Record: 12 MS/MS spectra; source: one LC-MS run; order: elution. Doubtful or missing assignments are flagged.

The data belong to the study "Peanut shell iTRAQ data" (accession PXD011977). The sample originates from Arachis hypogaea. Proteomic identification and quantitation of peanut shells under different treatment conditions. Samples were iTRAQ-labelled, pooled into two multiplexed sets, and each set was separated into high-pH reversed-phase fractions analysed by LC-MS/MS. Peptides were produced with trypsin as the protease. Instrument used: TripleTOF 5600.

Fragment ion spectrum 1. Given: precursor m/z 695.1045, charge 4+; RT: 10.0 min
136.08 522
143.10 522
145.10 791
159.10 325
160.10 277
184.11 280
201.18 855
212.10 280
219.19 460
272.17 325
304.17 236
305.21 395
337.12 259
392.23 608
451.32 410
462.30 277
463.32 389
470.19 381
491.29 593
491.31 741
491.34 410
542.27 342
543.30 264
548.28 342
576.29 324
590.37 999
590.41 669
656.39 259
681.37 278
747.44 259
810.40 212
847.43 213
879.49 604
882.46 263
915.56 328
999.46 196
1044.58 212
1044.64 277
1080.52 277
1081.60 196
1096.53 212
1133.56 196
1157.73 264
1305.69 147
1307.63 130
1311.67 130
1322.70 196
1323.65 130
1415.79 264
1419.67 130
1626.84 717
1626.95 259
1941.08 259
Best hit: [iTRAQ8plex]-SVVSSDSNAPNEELENPK[iTRAQ8plex]PR [55%]
Peak assignments:
272.17  y2
915.56  y5
1415.79  y9
491.31  b2
590.37  b3
879.49  b6
1133.56  b9-H2O
463.32  a2
470.19  internal-PNEE
305.21  cleaved tag

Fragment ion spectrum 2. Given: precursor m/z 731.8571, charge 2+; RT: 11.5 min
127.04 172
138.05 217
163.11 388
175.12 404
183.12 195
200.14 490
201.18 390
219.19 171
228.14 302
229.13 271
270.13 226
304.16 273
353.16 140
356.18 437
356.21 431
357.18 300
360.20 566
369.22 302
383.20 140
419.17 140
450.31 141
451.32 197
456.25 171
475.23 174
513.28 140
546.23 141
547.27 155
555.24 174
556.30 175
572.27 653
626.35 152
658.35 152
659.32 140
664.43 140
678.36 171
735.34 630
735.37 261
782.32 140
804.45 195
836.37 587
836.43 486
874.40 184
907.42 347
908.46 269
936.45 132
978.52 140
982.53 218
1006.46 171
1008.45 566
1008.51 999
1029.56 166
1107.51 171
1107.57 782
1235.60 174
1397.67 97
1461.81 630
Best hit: none found

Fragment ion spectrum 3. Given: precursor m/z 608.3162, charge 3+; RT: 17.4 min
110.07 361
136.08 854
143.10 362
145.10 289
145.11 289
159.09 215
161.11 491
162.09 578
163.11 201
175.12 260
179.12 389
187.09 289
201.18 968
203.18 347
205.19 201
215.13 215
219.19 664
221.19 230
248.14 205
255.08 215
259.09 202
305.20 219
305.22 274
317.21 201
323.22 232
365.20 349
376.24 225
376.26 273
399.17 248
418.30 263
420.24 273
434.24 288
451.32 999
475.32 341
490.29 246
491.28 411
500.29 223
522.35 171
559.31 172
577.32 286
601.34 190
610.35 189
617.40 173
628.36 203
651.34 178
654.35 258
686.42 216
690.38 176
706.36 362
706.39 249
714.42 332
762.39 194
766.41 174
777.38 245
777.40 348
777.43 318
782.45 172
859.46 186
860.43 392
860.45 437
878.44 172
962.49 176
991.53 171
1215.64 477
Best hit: unidentified

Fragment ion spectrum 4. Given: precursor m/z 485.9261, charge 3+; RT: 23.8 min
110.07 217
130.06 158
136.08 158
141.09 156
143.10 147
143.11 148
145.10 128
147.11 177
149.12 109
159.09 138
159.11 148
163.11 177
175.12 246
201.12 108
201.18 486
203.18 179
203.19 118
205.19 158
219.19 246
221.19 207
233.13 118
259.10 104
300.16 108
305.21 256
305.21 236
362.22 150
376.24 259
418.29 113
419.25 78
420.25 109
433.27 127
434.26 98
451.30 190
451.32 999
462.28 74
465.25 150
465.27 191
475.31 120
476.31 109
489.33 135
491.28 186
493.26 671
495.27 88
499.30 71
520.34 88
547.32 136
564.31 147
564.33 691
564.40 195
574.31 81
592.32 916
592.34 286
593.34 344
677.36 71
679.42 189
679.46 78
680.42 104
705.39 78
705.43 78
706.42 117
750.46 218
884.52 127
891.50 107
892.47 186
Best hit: unidentified

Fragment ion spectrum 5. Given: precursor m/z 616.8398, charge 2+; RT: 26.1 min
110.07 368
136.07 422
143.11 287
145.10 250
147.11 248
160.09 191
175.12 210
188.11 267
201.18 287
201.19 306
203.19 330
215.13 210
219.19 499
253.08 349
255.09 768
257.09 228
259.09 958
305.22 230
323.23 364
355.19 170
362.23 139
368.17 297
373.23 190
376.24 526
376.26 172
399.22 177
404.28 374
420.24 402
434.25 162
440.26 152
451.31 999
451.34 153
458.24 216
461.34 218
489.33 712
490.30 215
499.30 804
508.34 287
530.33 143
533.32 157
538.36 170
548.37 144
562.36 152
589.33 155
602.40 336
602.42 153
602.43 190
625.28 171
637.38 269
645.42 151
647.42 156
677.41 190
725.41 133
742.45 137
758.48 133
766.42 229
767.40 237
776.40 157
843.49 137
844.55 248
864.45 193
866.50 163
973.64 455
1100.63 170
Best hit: unassigned

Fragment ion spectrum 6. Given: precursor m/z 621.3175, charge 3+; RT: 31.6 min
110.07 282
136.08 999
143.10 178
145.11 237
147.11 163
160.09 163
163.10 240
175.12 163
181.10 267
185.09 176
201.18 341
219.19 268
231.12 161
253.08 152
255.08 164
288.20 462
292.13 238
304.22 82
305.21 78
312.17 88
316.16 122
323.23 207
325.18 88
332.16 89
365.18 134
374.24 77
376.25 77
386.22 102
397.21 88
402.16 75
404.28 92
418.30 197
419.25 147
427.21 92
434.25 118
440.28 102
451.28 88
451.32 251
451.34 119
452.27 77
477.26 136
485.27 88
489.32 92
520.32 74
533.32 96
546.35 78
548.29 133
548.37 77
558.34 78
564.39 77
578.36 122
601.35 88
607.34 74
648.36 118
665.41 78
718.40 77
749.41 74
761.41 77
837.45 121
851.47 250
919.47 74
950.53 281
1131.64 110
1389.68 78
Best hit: unknown

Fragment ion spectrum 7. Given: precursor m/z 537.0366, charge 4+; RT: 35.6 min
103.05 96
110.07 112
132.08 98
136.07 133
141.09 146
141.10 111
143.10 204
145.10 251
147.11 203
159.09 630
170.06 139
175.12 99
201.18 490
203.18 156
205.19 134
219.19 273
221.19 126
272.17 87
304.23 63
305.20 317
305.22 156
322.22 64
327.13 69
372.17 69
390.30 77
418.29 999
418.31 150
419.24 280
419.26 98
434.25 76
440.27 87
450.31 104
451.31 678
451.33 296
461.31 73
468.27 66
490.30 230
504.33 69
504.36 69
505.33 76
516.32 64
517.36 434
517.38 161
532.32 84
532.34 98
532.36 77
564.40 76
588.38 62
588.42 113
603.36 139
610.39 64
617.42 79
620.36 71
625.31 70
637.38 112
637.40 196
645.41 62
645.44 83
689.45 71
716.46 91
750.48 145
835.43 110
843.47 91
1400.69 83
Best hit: [iTRAQ8plex]-LVATGGGDDTGFLWK[iTRAQ8plex] [60%]
Peak assignments:
451.33  y1
637.40  y2
750.48  y3
418.29  b1
517.36  b2
689.45  b4
620.36  y2-NH3
390.30  a1
159.09  W immonium

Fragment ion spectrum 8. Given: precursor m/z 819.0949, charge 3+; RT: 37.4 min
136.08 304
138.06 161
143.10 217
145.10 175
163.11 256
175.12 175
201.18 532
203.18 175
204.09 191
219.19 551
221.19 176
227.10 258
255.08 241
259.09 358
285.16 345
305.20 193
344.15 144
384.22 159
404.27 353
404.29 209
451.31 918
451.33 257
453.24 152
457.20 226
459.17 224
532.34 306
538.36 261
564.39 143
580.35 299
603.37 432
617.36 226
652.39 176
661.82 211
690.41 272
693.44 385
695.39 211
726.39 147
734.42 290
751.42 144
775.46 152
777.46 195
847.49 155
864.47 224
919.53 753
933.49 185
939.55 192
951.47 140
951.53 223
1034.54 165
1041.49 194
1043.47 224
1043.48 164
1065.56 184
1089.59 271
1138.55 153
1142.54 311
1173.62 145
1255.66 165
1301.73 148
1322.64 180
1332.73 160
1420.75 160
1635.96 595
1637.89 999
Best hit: unidentified

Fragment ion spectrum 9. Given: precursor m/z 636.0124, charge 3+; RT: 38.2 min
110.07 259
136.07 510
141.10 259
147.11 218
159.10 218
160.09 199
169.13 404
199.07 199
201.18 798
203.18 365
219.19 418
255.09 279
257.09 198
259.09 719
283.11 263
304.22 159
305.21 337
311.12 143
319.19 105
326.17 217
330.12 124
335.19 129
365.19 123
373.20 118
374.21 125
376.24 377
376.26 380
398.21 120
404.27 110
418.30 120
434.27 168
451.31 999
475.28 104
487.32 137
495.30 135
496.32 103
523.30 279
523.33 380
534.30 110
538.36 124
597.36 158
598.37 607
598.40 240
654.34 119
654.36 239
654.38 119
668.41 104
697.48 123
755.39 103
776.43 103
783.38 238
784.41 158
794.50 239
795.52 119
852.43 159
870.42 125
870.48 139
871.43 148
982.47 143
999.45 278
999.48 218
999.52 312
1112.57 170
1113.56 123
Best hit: [iTRAQ8plex]-AFMESELPVFK[iTRAQ8plex] [70%]
Peak assignments:
451.31  y1
794.50  y4
376.26  b1
523.33  b2
654.36  b3
870.42  b5
999.48  b6
1112.57  b7
852.43  b5-H2O

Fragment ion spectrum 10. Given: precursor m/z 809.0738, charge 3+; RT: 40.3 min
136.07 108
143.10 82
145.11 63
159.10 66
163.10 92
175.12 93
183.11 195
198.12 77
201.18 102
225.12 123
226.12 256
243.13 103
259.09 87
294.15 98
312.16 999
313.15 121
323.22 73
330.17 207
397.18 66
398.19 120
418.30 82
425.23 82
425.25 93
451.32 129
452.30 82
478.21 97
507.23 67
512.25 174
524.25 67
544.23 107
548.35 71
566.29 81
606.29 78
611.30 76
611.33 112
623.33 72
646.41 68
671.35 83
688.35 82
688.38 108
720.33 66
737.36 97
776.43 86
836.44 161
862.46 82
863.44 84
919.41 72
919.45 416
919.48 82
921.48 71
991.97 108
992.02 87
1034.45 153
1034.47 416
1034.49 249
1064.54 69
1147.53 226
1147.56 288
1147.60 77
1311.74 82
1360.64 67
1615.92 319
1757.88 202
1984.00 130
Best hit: [iTRAQ8plex]-C[Carbamidomethyl]LC[Carbamidomethyl]GLGVTLLQSGTAM[Oxidation]NPGR [55%]
Peak assignments:
175.12  y1
1034.47  y10
1147.56  y11
1064.54  b7
1147.60  b8-H2O

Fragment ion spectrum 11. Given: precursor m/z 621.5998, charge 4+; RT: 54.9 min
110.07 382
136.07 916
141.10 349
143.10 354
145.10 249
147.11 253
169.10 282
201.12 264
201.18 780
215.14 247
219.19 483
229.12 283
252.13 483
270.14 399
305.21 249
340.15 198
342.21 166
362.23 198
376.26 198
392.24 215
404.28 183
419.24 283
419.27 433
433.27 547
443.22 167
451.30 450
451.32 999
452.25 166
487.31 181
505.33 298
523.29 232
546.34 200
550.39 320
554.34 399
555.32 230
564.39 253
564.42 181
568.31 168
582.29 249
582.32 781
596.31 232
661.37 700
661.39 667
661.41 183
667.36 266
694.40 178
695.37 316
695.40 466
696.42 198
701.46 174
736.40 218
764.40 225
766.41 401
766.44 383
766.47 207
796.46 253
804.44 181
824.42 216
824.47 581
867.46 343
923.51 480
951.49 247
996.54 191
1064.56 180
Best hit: [iTRAQ8plex]-GGYLAFTLLDSAGVLHLK[iTRAQ8plex] [75%]
Peak assignments:
451.32  y1
701.46  y3
305.21  y5³⁺
362.23  b1
582.32  b3
695.40  b4
766.44  b5
996.54  b7-H2O
110.07  H immonium
136.07  Y immonium

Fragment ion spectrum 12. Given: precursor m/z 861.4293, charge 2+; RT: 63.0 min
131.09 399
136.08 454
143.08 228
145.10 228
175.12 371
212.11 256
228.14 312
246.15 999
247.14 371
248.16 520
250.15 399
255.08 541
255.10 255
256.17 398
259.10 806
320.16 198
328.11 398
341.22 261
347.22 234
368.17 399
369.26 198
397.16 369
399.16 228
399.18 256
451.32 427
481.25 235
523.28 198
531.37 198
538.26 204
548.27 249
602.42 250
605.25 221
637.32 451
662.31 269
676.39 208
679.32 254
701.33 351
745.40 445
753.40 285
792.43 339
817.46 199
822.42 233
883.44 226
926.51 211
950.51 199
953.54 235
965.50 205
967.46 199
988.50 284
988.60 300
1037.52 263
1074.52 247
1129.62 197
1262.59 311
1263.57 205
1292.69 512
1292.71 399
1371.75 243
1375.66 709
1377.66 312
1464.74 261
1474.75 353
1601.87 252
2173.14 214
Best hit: no reliable match